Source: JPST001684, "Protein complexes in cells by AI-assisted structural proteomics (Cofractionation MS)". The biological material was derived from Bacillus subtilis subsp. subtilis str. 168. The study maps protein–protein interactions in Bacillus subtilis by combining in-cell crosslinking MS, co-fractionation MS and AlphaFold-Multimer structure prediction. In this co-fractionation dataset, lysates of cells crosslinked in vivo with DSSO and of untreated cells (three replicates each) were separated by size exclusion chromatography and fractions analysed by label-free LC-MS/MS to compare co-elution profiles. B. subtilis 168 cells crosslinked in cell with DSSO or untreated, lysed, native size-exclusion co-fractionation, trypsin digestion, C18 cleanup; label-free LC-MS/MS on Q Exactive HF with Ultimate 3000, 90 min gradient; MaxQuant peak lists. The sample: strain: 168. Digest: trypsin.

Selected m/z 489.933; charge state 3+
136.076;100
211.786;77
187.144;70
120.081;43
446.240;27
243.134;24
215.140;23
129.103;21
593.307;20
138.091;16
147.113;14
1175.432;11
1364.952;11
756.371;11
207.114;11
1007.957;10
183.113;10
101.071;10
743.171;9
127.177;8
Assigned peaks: 147.113 [y1 +K], 138.091 [y2++ +Q], 446.240 [y4 +NG], 593.307 [y5 +F], 756.371 [y6 +Y], 215.140 [b2 +TI], 129.103 [y1-H2O], 187.144 [a2], 243.134 [internal LE], 101.071 [immonium Q], 120.081 [immonium F], 136.076 [immonium Y]
Ranked matches:
#1 TILLEAAYFNGQK, 99%
Modified residues: none
Formula: C68H106N16O20
Theoretical neutral mass: 1466.7769 Da
Cleavages seen: 6 of 12
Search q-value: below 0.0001
Protein: Phenylalanine--tRNA ligase beta subunit (pheT, P17922)
Position in protein: 339-351
Species: Bacillus subtilis